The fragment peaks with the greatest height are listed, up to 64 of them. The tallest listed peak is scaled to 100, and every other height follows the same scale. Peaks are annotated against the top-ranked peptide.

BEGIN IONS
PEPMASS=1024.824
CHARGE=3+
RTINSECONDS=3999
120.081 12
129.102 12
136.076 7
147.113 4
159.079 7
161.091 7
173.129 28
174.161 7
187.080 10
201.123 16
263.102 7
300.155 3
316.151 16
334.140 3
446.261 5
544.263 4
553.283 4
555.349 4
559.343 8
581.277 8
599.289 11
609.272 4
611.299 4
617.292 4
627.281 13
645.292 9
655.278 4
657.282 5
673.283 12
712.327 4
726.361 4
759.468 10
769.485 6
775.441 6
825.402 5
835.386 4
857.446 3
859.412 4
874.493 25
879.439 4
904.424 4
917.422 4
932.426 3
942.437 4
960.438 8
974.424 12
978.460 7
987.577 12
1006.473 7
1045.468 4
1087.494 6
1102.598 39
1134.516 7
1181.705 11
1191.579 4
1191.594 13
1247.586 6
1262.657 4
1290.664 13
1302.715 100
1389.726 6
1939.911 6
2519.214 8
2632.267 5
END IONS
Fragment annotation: b12 = 1290.664, b11 = 1191.594, imm. F = 120.081, b24-H2O = 2519.214, y11 = 1134.516, y2 = 161.091, imm. Y = 136.076, b13 = 1389.726, y12 = 1247.586, b7 = 775.441, b25-H2O = 2632.267, a12 = 1262.657, b17-H2O^2 = 904.424, b5 = 555.349, y18-H2O^2 = 932.426
Likeliest peptide: LKDVVGYTEDAVVSSDFLGDTHSTIFDAA
P(correct): 90%
Formula: C136H206N32O49
Theoretical neutral mass: 3071.4611 Da
Intensity explained: 17%
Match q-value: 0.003
Termini: one end was not made by the enzyme
Order not shown by the fragments: L1-V5, G6-Y7, T8-A11, S14-F17, G19-D27

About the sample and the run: The enzyme used for digestion was trypsin.